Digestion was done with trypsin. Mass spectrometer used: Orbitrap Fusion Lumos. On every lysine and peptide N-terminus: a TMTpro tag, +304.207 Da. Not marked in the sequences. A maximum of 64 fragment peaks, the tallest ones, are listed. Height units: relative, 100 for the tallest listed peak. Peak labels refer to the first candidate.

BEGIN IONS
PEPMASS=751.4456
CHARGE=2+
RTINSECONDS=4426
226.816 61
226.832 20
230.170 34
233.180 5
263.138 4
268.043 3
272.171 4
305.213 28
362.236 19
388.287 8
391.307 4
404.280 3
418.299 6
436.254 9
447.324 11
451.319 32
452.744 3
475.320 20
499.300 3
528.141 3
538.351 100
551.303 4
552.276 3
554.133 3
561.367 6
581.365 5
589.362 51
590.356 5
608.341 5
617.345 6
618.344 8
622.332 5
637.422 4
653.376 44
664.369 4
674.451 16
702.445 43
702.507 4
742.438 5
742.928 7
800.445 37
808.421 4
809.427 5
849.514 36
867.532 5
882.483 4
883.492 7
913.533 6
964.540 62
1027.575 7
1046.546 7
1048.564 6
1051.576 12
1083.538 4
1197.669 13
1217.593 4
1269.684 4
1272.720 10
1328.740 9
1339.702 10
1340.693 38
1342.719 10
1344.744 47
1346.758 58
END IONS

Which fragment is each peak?
- 451.32: y1
- 538.35: y2
- 653.38: y3
- 800.45: y4
- 913.53: y5
- 1027.58: y6
- 362.24: b1
- 475.32: b2
- 589.36: b3
- 702.45: b4
- 849.51: b5
- 964.54: b6
- 1051.58: b7
- 447.32: a2
- 561.37: a3
- 674.45: a4
- 742.44: parent-H2O²⁺
- 742.93: parent-NH3²⁺
- 305.21: cleaved tag

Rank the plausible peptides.
GLNIFN[+0.9840]SK
Confidence: 99%
Other possibilities: none found

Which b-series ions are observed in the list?
b1, b2, b3, b4, b5, b6 and b7.

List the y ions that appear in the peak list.
y1, y2, y3, y4, y5 and y6.